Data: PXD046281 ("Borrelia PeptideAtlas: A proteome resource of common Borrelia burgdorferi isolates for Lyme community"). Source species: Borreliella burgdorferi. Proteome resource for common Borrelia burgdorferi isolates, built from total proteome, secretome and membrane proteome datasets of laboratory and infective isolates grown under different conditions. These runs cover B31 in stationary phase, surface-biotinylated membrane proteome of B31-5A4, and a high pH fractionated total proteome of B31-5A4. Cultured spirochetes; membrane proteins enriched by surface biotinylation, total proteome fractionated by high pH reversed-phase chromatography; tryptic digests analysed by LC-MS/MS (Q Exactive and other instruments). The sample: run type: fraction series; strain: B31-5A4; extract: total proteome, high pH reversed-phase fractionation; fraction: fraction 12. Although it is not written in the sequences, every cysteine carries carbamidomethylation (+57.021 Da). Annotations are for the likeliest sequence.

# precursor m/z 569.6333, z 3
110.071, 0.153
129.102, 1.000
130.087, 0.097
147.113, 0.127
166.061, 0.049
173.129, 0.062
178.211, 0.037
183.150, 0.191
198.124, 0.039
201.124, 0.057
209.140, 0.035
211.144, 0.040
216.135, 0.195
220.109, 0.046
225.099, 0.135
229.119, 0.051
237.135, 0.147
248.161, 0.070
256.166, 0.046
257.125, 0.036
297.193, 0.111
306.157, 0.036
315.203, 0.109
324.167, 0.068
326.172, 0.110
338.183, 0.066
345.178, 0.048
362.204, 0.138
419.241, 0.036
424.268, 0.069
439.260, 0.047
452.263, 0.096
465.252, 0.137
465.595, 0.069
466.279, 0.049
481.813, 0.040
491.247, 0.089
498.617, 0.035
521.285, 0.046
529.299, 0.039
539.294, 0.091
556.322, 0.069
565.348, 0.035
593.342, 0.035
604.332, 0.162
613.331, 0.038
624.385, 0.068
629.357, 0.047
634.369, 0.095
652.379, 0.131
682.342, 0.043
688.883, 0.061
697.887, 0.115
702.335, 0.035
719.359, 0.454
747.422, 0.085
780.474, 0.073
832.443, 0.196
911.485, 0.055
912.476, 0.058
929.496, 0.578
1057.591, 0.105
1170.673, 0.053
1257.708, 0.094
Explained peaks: no assignments
Proposed sequence: none found
Measured neutral mass: 1705.878 Da